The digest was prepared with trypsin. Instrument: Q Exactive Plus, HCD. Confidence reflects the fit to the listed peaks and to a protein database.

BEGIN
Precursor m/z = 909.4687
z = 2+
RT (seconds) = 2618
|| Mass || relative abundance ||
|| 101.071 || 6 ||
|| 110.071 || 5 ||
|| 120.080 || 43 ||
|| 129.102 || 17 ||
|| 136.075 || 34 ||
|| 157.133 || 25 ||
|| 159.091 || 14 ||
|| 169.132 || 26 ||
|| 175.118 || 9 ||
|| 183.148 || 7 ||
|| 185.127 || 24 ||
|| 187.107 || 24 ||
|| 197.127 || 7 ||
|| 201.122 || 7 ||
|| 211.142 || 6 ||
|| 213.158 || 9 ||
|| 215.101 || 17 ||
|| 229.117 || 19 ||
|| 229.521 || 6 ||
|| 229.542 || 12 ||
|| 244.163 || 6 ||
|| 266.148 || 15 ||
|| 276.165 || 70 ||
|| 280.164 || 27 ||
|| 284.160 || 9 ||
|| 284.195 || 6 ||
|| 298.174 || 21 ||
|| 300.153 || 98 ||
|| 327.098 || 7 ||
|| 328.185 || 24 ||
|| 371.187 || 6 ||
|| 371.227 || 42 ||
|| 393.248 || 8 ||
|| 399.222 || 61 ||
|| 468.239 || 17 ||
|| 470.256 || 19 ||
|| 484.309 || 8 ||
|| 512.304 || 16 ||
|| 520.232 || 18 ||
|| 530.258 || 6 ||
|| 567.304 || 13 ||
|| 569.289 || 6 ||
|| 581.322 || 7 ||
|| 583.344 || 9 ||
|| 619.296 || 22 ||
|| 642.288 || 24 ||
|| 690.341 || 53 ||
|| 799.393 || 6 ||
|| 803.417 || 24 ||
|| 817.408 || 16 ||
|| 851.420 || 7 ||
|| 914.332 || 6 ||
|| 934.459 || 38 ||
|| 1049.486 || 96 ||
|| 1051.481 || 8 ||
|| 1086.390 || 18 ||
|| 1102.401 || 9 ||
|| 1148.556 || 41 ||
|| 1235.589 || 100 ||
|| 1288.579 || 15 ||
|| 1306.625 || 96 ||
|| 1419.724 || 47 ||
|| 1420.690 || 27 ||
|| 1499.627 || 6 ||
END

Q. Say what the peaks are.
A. a2 at 157.133, y1 at 175.118, b2 at 185.127, internal SV at 187.107, internal LD-CO at 201.122, internal VL at 213.158, internal DV at 215.101, internal LD at 229.117, y2 at 276.165, internal VLA at 284.195, b3 at 300.153, internal LDV at 328.185, a4 at 371.227, b4 at 399.222, a5 at 484.309, b5 at 512.304, y4 at 520.232, b6 at 583.344, y5 at 619.296, y6 at 690.341, y7 at 803.417, y15++ at 817.408, y8 at 934.459, y9 at 1049.486, y10 at 1148.556, y11 at 1235.589, y12 at 1306.625

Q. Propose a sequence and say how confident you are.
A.
#1 ALDVLASVDMIAVEDTR	almost certain

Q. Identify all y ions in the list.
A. y1, y2, y4, y5, y6, y7, y8, y9, y10, y11, y12 and y15.